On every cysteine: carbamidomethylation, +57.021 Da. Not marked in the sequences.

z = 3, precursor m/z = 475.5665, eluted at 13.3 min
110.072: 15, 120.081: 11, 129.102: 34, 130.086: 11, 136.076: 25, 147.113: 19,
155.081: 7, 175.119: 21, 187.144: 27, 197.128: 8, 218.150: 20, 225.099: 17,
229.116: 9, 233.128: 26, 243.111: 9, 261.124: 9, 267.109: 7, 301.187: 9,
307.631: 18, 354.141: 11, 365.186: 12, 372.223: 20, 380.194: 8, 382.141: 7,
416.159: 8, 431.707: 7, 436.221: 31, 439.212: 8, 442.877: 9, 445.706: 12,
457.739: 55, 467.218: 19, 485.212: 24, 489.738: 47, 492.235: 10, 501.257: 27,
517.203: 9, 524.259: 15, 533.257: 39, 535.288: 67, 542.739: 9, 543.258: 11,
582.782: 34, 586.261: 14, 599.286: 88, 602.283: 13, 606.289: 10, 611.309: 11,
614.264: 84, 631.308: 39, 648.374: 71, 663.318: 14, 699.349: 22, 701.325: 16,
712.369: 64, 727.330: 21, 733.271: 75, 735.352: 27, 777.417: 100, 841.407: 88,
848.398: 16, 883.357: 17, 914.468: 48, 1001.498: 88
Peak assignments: Imm-H (110.07), y1-H2O (129.10), y1-NH3 (130.09), Imm-Y (136.08), y1 (147.11), b2 (197.13), y2 (218.15), y3-CH4SO (301.19), int. SHE (354.14), y3 (365.19), y4-CH4SO (372.22), int. HEL (380.19), int. YAM[Oxidation] (382.14), y4 (436.22), y8-CH4SO++ (457.74), int. PYSH (485.21), y8++ (489.74), y9-CH4SO++ (501.26), int. YSHE (517.20), y9++ (533.26), y5-CH4SO (535.29), int. HELY (543.26), y5 (599.29), y6-CH4SO (648.37), y11++ (663.32), y6 (712.37), y7-CH4SO (777.42), y7 (841.41), y8-CH4SO (914.47), y9-CH4SO (1001.50)
Rank 1: VPYSHELYAM[Oxidation]AK
Confidence in the match: confident
Runners-up: none found
Modified residues: oxidation on M10 | Molecular formula: C65H97N15O19S | Calculated monoisotopic mass: 1423.6806 Da | Precursor mass error: -2.0 ppm | Share of listed intensity explained: 62% | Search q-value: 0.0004 | Precursor neutral mass: 1423.678 Da | Order taken from the database: none

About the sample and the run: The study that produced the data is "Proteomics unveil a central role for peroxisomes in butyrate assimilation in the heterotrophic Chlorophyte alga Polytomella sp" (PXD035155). The sample was prepared from Polytomella sp. SAG 198.80. Sample details: strain: SAG 198.80; material: cells; medium: HAP medium with acetate (1 gC/L); time: exponential growth phase. Digestion enzyme: trypsin. Source instrument: Q Exactive HF.